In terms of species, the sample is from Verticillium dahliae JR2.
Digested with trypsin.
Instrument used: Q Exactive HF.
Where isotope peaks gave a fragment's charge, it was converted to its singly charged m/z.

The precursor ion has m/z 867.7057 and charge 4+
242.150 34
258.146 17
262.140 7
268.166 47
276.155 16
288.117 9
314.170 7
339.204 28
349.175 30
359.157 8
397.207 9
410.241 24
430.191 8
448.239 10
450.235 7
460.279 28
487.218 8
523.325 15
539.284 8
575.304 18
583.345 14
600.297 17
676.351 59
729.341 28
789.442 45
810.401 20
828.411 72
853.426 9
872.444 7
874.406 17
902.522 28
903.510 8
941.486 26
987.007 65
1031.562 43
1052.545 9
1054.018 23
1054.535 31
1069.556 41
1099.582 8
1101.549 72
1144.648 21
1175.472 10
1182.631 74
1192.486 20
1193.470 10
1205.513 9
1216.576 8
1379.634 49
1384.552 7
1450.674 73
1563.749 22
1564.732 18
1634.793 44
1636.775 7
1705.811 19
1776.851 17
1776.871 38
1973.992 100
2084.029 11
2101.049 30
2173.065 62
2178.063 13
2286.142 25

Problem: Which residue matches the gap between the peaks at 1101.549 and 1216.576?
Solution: The difference is 115.027, which corresponds to aspartate (D), residue mass 115.027.

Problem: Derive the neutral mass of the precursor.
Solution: By the relation M = (m/z − 1.00728) × 4, M is 3466.794 Da.

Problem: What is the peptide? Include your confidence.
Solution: AATDAGLEVLQLIAEPVAAALAYDARPEAEVSDK (0.99)

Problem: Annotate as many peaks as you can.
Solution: 262.14 -> y2, 349.18 -> y3, 448.24 -> y4, 874.41 -> y8, 1101.55 -> y10, 1216.58 -> y11, 1379.63 -> y12, 1450.67 -> y13, 1563.75 -> y14, 1634.79 -> y15, 1705.81 -> y16, 853.43 -> y16²⁺, 1776.87 -> y17, 987.01 -> y19²⁺, 2173.07 -> y21, 2286.14 -> y22, 359.16 -> b4, 430.19 -> b5, 487.22 -> b6, 600.30 -> b7, 729.34 -> b8, 828.41 -> b9, 941.49 -> b10, 1069.56 -> b11, 1182.63 -> b12, 2084.03 -> y20-H2O, 810.40 -> b9-H2O, 1052.55 -> b11-NH3, 242.15 -> internal LQ, 268.17 -> internal PVA, 288.12 -> internal ATD, 314.17 -> internal IAE, 339.20 -> internal PVAA, 397.21 -> internal AEPV, 410.24 -> internal PVAAA, 523.33 -> internal PVAAAL

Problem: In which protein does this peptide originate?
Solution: Ribosome-associated complex subunit SSZ1 (VDGE_00314, A0A444RX74), residues 173 to 206; it is shared, with other genes numbering 1.

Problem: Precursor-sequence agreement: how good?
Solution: The error is +3.0 ppm, given a calculated m/z of 867.7031.

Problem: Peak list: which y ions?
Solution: y2, y3, y4, y8, y10, y11, y12, y13, y14, y15, y16, y17, y19, y21 and y22.